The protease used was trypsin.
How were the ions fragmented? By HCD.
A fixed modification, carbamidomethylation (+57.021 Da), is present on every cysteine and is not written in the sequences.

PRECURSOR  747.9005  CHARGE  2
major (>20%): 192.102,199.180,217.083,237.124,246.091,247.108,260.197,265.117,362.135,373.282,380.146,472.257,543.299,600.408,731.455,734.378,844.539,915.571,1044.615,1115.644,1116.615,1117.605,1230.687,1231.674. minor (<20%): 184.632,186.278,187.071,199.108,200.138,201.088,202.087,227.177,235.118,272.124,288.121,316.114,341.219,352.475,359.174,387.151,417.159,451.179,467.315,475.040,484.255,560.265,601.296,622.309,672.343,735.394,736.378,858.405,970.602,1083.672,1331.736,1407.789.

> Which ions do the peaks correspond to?
260.20  y2
373.28  y3
600.41  y5
731.46  y6
844.54  y7
915.57  y8
1044.62  y9
1115.64  y10
1230.69  y11
1331.74  y12
265.12  b2
380.15  b3
451.18  b4
247.11  b2-H2O
362.14  b3-H2O
237.12  a2
187.07  DA internal
199.18  IL-CO internal
201.09  AE internal
217.08  TD internal
227.18  IL internal
246.09  MN internal
272.12  AEA internal
288.12  TDA internal
316.11  DAE internal
341.22  NIL internal
359.17  LMN internal
387.15  DAEA internal
417.16  TDAE internal
472.26  LMNI internal

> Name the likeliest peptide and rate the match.
* YTDAEALMNILIK | 99%

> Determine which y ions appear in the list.
y2, y3, y5, y6, y7, y8, y9, y10, y11 and y12.

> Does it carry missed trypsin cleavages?
No site was missed.